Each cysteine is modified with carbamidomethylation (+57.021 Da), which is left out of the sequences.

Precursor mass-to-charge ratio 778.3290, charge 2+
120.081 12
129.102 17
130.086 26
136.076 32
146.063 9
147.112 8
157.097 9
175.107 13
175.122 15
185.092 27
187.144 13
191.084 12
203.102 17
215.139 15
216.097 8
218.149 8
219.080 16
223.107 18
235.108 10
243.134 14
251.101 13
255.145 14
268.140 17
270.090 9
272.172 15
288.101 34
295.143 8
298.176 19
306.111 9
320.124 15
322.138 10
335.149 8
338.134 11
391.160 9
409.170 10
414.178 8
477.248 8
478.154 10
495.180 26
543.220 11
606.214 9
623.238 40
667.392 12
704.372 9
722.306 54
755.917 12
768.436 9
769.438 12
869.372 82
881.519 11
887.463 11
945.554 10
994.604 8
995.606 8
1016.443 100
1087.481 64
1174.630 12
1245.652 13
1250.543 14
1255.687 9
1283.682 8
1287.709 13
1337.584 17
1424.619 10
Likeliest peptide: MSSYAFFVQCCR, probability 0.99
PTMs: only the fixed ones | Formula: C67H98N18O19S3 | Calculated monoisotopic mass: 1554.6418 Da | Precursor mass error: +1.1 ppm | Intensity explained: 58% | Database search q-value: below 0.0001 | Protein: HMG box domain-containing protein (DPMN_112028, A0A9D4QPJ6) | Protein positions: 12-23 | Measured neutral mass: 1554.643 Da
Ions assigned:
| m/z | ion |
|---|---|
| 1016.443 | y7 |
| 869.372 | y6 |
| 1087.481 | y8 |
| 722.306 | y5 |
| 623.238 | y4 |
| 288.101 | b3-H2O |
| 136.076 | imm(Y) |
| 495.180 | y3 |
| 223.107 | int(SY-CO) |
| 1337.584 | y10 |
| 219.080 | b2 |
| 320.124 | int(SSY-H2O) |
| 1250.543 | y9 |
| 251.101 | int(SY) |
| 120.081 | imm(F) |
| 191.084 | a2 |
| 338.134 | int(SSY) |
| 409.170 | int(SSYA) |
| 235.108 | int(YA) |
| 1424.619 | y11 |
| 478.154 | y3-NH3 |
| 322.138 | int(SYA) |
| 606.214 | y4-NH3 |
| 306.111 | b3 |
| 335.149 | y2 |
| 295.143 | int(FF) |
Another precursor seems to contribute: TTLEAENTDLANDLKQVQMAK (3+, m/z 778.39): y1 147.112, b2 203.102, y2 218.149, y4 477.248, y6 704.372, y8 945.554, y10 1174.630

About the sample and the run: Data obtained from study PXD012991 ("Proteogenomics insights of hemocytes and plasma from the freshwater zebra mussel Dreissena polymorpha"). The biological source of the sample is Dreissena polymorpha. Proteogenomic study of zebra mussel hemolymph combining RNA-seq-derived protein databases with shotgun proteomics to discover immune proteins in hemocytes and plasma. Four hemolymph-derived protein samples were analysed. The peptides result from digestion with trypsin. The experiment used Q Exactive as its mass spectrometer.